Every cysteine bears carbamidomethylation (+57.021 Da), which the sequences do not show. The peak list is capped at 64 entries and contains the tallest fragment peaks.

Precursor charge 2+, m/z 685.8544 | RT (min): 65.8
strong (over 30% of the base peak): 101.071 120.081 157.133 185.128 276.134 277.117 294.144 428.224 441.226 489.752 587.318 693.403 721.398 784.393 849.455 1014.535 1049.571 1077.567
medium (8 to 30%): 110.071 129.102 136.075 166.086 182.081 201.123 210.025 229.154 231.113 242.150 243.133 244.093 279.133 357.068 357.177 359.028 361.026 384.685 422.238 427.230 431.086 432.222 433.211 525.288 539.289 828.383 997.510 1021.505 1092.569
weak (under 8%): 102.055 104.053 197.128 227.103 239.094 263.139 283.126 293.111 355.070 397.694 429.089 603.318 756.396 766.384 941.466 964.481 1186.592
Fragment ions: {"y1 +F": 166.086, "y2 +Q": 294.144, "y5 +PPV": 587.318, "y9": 1014.535, "y11 +GD": 1186.592, "b2 +IA": 185.128, "b3 +G": 242.150, "b4 +D": 357.177, "b8": 784.393, "b9^2+ +P": 441.226, "b10^2+ +P": 489.752, "b11 +V": 1077.567, "b11^2+": 539.289, "b12^2+ +Q": 603.318, "y2-H2O": 276.134, "y2-NH3": 277.117, "y9-NH3": 997.510, "b8-H2O": 766.384, "b9-H2O^2+": 432.222, "a2": 157.133, "a8": 756.396, "a11": 1049.571, "internal PV": 197.128, "internal AGD": 244.093, "internal PPVQ": 422.238, "internal PRSS": 428.224, "immonium Q": 101.071, "immonium F": 120.081}
Rank 1: IAGDPRSSPPVQF
Confidence: 0.99
Lower-ranked matches: nothing close
PTMs: none; Matched intensity: 61%; Bond coverage: 8 of 12; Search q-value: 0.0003; Protein match: AP-2 complex subunit alpha-1 (AP2A1, O95782); Protein's organism: Homo sapiens; Observed mass: 1369.694 Da; Order taken from the database: I1-A2, P5-S8

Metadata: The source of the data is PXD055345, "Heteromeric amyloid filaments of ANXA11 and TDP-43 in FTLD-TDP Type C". Organism(s): Homo sapiens. Sample details: material: prefrontal cortex, sarkosyl-insoluble filament extract; clinical group: FTLD-TDP type C; extract: sarkosyl-insoluble, chymotrypsin digest; fraction: 1. Protease: chymotrypsin. How were the spectra acquired? On Q Exactive Plus, using HCD.